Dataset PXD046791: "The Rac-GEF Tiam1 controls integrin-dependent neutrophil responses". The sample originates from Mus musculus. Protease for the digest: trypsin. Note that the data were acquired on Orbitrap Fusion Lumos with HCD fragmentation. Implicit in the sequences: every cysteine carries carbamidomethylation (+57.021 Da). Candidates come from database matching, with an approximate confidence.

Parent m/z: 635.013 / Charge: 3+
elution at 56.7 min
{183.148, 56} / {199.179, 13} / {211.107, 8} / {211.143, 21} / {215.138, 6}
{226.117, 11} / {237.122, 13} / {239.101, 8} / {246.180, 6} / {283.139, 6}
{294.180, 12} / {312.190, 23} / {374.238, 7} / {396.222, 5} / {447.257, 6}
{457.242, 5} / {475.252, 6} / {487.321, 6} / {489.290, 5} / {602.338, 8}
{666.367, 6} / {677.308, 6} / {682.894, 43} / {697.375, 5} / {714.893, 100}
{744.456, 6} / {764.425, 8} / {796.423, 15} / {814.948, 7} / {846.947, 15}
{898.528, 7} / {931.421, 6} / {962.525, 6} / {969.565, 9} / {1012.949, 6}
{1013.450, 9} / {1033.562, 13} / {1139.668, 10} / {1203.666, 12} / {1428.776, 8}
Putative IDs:
* PITYPQGLAM[+15.9949]AKEIGAVK (very high)
PTMs: oxidation on M10; Molecular formula: C86H143N21O25S; Monoisotopic mass: 1902.0285 Da; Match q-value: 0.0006; From protein: Ras-related C3 botulinum toxin substrate 1 (Rac1, P63001); Order taken from the database: P1-I2, G7-L8, M10-A11, K12-E13, G15-A16, V17-K18
Fragment annotation: 183.148 a2; 211.143 b2; 215.138 int(IT); 226.117 int(PQ); 246.180 y2; 283.139 int(PQG); 294.180 b3-H2O; 312.190 b3; 374.238 y4; 396.222 int(PQGL); 447.257 a4; 457.242 b4-H2O; 475.252 b4; 487.321 y5; 602.338 y12++; 666.367 y13++; 682.894 y14-CH4SO++; 714.893 y14++; 744.456 y7; 764.425 y15-CH4SO++; 796.423 y15++; 814.948 y16-CH4SO++; 846.947 y16++; 898.528 y9-CH4SO; 962.525 y9; 969.565 y10-CH4SO; 1033.562 y10; 1139.668 y12-CH4SO; 1203.666 y12; 1428.776 y14